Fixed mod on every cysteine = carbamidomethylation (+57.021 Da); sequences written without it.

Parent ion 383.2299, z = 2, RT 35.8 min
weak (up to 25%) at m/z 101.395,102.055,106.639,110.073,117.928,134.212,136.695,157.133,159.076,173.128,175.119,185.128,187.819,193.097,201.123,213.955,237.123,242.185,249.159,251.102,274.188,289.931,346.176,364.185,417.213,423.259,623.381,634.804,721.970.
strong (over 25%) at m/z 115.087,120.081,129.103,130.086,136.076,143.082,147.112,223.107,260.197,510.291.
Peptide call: AALSYLK
Assignment confidence: confident, 99%
Formula: C36H60N8O10
Precursor mass error: +2.6 ppm
Intensity explained: 78%
Backbone bonds with an ion: 5 of 6
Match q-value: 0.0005
Observed mass: 764.445 Da
Residues the ladder does not order: none
Assigned peaks:
ion	m/z
a2	115.087
y1-H2O	129.103
y1-NH3	130.086
immonium Y	136.076
b2	143.082
y1	147.112
internal AL-CO	157.133
internal LS-CO	173.128
internal AL	185.128
internal LS	201.123
internal SY-CO	223.107
y2-H2O	242.185
internal SY	251.102
y2	260.197
internal LSY-H2O	346.176
internal LSY	364.185
y3	423.259
y4	510.291
y5	623.381

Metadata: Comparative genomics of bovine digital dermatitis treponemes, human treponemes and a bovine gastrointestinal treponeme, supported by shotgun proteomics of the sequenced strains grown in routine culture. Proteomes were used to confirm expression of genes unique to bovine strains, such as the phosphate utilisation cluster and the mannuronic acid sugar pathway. The sample: material: cell pellet. The proteins underwent trypsin digestion. Source instrument: Q Exactive.